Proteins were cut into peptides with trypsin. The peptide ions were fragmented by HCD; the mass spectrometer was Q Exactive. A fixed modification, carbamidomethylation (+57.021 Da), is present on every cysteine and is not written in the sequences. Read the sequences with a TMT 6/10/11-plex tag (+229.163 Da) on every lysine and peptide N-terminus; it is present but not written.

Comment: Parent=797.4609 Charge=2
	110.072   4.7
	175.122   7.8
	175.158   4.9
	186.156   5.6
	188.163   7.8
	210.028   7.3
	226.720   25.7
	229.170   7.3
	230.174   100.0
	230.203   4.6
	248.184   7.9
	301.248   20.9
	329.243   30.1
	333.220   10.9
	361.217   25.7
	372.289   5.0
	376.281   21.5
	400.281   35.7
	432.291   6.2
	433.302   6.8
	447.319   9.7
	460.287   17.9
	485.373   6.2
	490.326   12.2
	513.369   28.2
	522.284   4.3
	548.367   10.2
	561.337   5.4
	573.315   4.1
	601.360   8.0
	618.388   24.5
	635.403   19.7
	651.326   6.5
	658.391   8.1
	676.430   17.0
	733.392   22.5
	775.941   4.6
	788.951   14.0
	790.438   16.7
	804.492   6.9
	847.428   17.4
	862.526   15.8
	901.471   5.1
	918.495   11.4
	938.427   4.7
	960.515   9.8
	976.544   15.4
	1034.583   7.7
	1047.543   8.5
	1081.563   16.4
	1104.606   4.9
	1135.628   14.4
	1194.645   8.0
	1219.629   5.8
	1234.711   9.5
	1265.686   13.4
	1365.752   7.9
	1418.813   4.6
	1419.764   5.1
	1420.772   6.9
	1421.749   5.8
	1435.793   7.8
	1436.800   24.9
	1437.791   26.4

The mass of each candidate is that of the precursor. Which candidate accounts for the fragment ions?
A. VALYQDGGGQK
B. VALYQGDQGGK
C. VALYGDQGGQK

B
The b and y ion matches total 14 for A, 16 for B and 12 for C.

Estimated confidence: 99%
Marked peaks: y1 = 376.281; y2 = 433.302; y3 = 490.326; y4 = 618.388; y6 = 790.438; y7 = 918.495; y8 = 1081.563; y9 = 1194.645; y10 = 1265.686; b1 = 329.243; b2 = 400.281; b3 = 513.369; b4 = 676.430; b5 = 804.492; b7 = 976.544; b8 = 1104.606; y4-NH3 = 601.360; y7-NH3 = 901.471; a1 = 301.248; a2 = 372.289; a3 = 485.373; precursor-NH3²⁺ = 788.951; whole tag = 230.174